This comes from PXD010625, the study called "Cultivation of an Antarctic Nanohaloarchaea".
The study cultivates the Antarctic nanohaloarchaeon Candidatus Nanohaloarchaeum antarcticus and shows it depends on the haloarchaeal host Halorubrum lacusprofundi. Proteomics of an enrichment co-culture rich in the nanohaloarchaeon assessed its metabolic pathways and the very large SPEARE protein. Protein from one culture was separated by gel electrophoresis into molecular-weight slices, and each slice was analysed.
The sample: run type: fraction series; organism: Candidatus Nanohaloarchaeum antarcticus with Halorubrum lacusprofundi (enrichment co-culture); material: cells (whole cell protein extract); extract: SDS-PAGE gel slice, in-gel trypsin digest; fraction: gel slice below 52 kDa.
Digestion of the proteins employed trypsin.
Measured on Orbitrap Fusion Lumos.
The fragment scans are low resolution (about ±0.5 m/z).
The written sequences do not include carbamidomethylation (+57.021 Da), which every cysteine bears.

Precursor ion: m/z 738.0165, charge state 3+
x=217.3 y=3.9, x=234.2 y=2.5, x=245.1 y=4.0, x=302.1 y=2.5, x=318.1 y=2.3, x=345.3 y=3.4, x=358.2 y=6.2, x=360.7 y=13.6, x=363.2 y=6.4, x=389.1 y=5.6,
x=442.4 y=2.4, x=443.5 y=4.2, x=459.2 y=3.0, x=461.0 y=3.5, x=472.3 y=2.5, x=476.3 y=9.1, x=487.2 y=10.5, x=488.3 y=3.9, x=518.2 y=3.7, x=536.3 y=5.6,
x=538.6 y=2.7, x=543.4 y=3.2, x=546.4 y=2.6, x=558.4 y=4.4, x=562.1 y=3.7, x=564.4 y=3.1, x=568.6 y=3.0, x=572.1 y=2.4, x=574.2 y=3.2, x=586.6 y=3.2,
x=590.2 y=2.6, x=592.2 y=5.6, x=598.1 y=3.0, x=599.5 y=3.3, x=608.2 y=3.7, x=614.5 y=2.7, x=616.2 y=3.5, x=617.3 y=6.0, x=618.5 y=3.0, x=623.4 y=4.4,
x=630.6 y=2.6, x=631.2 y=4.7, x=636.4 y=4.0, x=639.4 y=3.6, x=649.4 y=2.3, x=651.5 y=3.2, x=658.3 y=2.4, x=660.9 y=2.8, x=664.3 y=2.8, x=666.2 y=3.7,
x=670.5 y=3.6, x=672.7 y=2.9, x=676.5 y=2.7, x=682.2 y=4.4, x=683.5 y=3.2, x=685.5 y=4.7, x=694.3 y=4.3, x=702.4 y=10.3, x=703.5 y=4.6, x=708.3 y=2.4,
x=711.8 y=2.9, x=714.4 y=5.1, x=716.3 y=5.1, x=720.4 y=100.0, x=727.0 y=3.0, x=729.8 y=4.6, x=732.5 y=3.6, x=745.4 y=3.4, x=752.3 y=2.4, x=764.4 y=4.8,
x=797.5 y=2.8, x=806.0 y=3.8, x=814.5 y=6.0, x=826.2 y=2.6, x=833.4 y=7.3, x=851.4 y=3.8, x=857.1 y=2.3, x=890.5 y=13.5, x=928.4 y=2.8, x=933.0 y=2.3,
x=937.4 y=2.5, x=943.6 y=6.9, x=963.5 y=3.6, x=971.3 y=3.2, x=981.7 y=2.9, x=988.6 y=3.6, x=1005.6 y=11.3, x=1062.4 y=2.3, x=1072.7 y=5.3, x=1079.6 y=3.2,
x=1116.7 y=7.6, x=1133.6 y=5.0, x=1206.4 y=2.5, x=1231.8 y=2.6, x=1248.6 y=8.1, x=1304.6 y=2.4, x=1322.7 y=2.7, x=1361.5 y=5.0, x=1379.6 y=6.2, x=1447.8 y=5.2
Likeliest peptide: VSDDAFESLDQDGIPFLESK (0.99)
Formula: C97H146N22O37; Calculated monoisotopic mass: 2211.0219 Da; Mass error: +2.6 ppm; Residues whose order the peaks leave open: V1-D3, D4-E7, S19-K20
Fragment matches:
720.4 y6
360.7 y6++
890.5 y8
1005.6 y9
702.4 y6-H2O
476.3 y4
1248.6 y11
363.2 y3
1379.6 b13
1133.6 y10
764.4 b7
703.5 y6-H2O M+1
623.4 y5
851.4 b8
988.6 y9-NH3
1079.6 b10
459.2 y4-NH3
234.2 y2
302.1 b3